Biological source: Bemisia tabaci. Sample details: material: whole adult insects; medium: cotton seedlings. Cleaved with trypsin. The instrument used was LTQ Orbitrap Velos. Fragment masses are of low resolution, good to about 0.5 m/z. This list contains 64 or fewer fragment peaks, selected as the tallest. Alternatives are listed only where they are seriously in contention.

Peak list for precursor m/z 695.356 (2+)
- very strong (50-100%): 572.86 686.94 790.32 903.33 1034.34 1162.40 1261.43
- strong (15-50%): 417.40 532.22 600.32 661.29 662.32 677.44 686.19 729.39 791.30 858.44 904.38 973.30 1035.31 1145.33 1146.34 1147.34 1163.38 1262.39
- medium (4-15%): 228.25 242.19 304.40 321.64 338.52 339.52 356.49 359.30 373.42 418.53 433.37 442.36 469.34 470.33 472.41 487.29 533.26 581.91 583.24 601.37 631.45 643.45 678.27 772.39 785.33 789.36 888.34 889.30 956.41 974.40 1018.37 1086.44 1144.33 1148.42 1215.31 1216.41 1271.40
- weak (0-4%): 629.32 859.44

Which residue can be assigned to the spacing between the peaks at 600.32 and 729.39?
Observed difference: 129.07. Matching residue: glutamate (E). Residue mass: 129.04.

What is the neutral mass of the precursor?
It comes to 1388.697 Da, via (m/z − 1.00728) × 2.

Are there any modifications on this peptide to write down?
None.

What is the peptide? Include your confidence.
KVQMIEEDLER
Confidence: very high

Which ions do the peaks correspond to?
228.25 b2, 417.40 y3, 418.53 y3 isotope, 469.34 b4-18, 487.29 b4, 532.22 y4, 533.26 y4 isotope, 581.91 y9^2+, 583.24 b5-17, 600.32 b5, 601.37 b5 isotope, 631.45 y10^2+, 643.45 y5-18, 661.29 y5, 662.32 y5 isotope, 686.19 parent-18^2+, 729.39 b6, 772.39 y6-18, 790.32 y6, 791.30 y6 isotope, 858.44 b7, 859.44 b7 isotope, 903.33 y7, 904.38 y7 isotope, 956.41 b8-17, 973.30 b8, 974.40 b8 isotope, 1034.34 y8, 1035.31 y8 isotope, 1086.44 b9, 1145.33 y9-17, 1146.34 y9-17 isotope, 1162.40 y9, 1163.38 y9 isotope, 1215.31 b10, 1216.41 b10 isotope, 1261.43 y10, 1262.39 y10 isotope